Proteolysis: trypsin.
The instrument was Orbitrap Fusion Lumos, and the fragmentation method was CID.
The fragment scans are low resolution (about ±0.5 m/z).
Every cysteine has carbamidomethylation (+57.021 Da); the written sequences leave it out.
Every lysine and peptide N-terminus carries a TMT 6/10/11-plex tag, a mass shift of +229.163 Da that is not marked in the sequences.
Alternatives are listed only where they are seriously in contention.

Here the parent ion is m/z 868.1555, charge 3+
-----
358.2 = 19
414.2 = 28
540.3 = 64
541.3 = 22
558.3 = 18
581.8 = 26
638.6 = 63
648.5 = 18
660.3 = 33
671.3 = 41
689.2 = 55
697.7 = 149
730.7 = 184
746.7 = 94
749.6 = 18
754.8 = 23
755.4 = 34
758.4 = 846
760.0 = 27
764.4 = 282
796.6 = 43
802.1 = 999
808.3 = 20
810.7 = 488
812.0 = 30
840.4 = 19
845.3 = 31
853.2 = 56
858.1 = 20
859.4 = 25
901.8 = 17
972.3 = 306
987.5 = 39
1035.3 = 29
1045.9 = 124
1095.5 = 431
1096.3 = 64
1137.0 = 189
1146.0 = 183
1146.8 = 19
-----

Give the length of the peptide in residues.
The peptide is 18 residues long.

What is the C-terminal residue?
Tyrosine, Y.

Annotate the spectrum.
y3 (414.2), y5 (660.3), b6^2+ (581.8), b7^2+ (638.6), b9^2+ (746.7), b10^2+ (810.7), b13^2+ (972.3), b14^2+ (1045.9), b15^2+ (1095.5), b16^2+ (1146.0), y6-H2O (755.4), b16-H2O^2+ or b16-NH3^2+ (1137.0)

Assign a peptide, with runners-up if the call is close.
VKDVYVITDQIPIFVTMY [99%]

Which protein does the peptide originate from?
Transmembrane glycoprotein NMB (Gpnmb, Q6P7C7), residues 226 to 243.

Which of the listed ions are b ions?
b6, b7, b9, b10, b13, b14, b15 and b16.